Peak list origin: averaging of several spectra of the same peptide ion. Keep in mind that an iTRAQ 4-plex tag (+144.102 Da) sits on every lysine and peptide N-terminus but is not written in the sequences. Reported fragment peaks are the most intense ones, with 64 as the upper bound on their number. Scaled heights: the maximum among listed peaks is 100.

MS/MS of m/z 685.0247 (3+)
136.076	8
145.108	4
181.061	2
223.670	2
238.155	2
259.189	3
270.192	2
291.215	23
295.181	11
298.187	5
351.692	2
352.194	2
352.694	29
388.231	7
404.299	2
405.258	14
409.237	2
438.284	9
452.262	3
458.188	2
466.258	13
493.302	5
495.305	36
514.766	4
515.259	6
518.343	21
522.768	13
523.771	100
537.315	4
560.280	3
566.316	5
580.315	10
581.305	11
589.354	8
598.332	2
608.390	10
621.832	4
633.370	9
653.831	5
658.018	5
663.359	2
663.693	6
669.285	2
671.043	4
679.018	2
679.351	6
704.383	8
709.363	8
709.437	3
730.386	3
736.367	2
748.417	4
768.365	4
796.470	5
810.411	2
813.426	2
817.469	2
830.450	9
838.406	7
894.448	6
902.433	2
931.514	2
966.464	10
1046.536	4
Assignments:
291.215  y(1)
405.258  y(2)
518.343  y(3)
633.370  y(4)
894.448  y(6)
589.354  b(3)
295.181  b(3)++
704.383  b(4)
352.694  b(4)++
817.469  b(5)
409.237  b(5)++
931.514  b(6)
466.258  b(6)++
1046.536  b(7)
523.771  b(7)++
580.315  b(8)++
653.831  b(9)++
768.365  b(11)++
388.231  y(2)-NH3
730.386  y(5)-NH3
830.450  y(6)-CH4SO
514.766  b(7)-H2O++
515.259  b(7)-NH3++
663.693  p-CH4SO+++
679.018  p-H2O+++
679.351  p-NH3+++
458.188  internal DDIN
145.108  intact tag
Assignment: GKDDINDIM[Oxidation]NDLNK
Confidence: firm, 99%
Mods: oxidation on M9 | Calculated mass: 2052.0523 Da | Residues the ladder does not order: G1-D3

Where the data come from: This one is from Plasmodium falciparum. Fragmentation type: HCD.